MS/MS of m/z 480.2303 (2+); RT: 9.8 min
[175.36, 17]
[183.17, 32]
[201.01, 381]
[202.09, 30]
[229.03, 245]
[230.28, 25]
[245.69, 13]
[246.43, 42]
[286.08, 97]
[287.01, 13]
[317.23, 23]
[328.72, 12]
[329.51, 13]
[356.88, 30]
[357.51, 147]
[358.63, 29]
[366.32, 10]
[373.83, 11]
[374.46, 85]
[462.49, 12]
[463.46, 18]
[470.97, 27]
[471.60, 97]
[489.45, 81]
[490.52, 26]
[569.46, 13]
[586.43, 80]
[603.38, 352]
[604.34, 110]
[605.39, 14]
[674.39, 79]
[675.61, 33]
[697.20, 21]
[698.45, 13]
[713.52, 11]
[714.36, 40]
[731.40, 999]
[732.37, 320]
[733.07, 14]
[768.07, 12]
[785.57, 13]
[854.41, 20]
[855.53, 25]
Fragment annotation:
y(8)	731.40
a(2)	201.01
y(6)	603.38
y(8) isotope	732.37
b(2)	229.03
y(8)-H2O++ or b(4)	357.51
y(6) isotope	604.34
b(3)	286.08
parent-H2O++	471.60
y(4)	374.46
y(5)	489.45
y(7)	674.39
y(2)	246.43
y(5) isotope	490.52
y(3)	317.23
b(8)-NH3	697.20
Best candidate: DLGANDGAAR
Confidence: 99%
Modifications: none
Molecular formula: C37H62N14O16
Calculated monoisotopic mass: 958.4468 Da
Mass error: -0.8 ppm
Bonds covered: 7 of 9
Protein match: Aminopeptidase N (SLIV_04830, A0ABN4DLA4)
Residues: 247-256
Taxon: Streptomyces lividans
Observed mass: 958.446 Da
Residues the ladder does not order: D1-L2, A9-R10

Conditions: Species of origin: Streptomyces lividans TK24. The peptides result from digestion with trypsin. For these spectra the fragmentation method was CID. Fragments were measured at unit resolution, so match them within 0.5 m/z.